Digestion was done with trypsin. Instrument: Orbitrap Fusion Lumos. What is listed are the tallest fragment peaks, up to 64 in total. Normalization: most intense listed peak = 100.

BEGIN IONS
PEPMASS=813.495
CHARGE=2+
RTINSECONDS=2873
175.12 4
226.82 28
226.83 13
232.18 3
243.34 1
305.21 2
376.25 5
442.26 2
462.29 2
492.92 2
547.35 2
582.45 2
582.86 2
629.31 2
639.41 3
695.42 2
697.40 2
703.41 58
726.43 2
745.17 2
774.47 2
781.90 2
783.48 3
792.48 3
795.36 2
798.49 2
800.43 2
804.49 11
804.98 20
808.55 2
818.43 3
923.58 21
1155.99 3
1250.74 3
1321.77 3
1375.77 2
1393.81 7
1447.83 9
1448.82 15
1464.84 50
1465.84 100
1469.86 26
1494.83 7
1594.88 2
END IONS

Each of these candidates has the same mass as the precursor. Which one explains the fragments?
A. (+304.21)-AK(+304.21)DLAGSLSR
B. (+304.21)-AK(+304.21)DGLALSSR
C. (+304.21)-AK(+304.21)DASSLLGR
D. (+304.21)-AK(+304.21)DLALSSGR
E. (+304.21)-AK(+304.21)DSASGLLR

(+304.21)-AK(+304.21)DGLALSSR, listed as B. Tally of matched b and y ions: 9 for A, 11 for B, 8 for C, 8 for D and 8 for E.

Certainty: high
Fragment annotation: 175.12 y1 | 305.21 intact tag | 376.25 b1 | 547.35 b5^2 | 582.86 b6^2 | 639.41 b7^2 | 703.41 y7 | 726.43 b9^2 | 800.43 y8-H2O | 804.49 precursor-H2O^2 | 804.98 precursor-NH3^2 | 808.55 b2 | 818.43 y8 | 923.58 b3 | 1250.74 y9